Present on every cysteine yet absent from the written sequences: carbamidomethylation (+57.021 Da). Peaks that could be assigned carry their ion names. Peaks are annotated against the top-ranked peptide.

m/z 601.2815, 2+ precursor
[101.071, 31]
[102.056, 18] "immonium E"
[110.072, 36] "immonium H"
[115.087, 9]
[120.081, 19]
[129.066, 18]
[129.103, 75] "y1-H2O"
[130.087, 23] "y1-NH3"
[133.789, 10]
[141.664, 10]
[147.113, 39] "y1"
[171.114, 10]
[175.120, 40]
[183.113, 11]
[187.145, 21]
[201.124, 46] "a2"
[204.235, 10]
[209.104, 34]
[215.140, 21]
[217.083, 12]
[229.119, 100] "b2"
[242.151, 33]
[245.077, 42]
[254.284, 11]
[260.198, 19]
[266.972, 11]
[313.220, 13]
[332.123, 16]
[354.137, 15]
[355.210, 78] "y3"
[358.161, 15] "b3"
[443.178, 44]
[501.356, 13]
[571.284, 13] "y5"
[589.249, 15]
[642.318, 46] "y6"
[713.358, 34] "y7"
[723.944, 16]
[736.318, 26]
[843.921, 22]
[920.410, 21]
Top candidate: IDEMAATDHAK (prob. 99%)
Modifications: none
Monoisotopic mass: 1200.5445 Da
Precursor error: +3.3 ppm
Intensity explained: 48%
Bond coverage: 7 of 10
Order taken from the database: I1-D2, T7-D8, H9-A10

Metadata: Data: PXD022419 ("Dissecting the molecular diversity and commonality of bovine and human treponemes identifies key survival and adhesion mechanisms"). The sample: organism: Treponema sp. T19; material: cell pellet. The protease used was trypsin. MS/MS acquired on Q Exactive.